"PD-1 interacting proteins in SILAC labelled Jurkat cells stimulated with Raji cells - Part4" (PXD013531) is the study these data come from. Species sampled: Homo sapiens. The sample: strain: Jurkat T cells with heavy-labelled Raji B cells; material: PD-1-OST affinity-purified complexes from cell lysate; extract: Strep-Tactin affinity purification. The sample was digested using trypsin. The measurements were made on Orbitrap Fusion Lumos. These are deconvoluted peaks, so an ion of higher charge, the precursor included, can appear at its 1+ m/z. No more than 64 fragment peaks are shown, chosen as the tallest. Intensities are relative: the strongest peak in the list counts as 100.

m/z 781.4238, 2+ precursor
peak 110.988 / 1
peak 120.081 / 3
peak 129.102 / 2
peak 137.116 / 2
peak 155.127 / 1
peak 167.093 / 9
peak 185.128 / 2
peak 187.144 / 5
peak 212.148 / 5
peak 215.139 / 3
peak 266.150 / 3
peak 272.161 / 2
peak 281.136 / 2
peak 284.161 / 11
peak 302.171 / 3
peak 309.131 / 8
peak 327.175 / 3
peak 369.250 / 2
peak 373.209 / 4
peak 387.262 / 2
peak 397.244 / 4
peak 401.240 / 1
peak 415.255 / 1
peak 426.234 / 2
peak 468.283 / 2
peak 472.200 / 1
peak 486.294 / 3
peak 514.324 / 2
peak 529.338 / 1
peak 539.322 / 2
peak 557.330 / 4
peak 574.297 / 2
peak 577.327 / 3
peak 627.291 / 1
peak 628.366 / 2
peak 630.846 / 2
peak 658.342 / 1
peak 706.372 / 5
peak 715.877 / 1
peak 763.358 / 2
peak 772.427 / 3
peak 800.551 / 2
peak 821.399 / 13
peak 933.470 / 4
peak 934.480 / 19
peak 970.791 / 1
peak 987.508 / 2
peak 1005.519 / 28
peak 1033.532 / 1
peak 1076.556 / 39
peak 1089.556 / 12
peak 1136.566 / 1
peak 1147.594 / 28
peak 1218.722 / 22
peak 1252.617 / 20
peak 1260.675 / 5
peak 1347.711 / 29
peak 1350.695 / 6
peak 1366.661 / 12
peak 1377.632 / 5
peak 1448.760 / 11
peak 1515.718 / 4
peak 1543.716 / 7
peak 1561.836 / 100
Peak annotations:
mz,ion
155.127,y1 +K[+8.0142]
212.148,y2 +G
327.175,y3 +D
577.327,y5 +NK[+8.0142]
706.372,y6 +E
821.399,y7 +D
934.480,y8 +L
1005.519,y9 +A
1076.556,y10 +A
1147.594,y11 +A
574.297,y11++
1260.675,y12 +L
630.846,y12++
1347.711,y13 +S
1448.760,y14 +T
215.139,b2 +LT
302.171,b3 +S
415.255,b4 +L
486.294,b5 +A
557.330,b6 +A
628.366,b7 +A
1350.695,b13
137.116,y1-H2O
987.508,y9-H2O
715.877,y14-H2O++
284.161,b3-H2O
397.244,b4-H2O
468.283,b5-H2O
539.322,b6-H2O
187.144,a2
387.262,a4
529.338,a6
1561.836,precursor
185.128,int LA
272.161,int SLA
373.209,int TSLA
472.200,int LDEN
Putative peptide: LTSLAAALDENK[+8.0142]DGK[+8.0142] 99%
Formula: C53[13C]12H112N14[15N]4O25 | Calculated monoisotopic mass: 1560.8330 Da | Precursor error: +0.0 ppm | Intensity explained: 73% | Backbone bonds with an ion: 13 of 14 | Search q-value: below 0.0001 | Protein's organism: Homo sapiens | Measured neutral mass: 1560.833 Da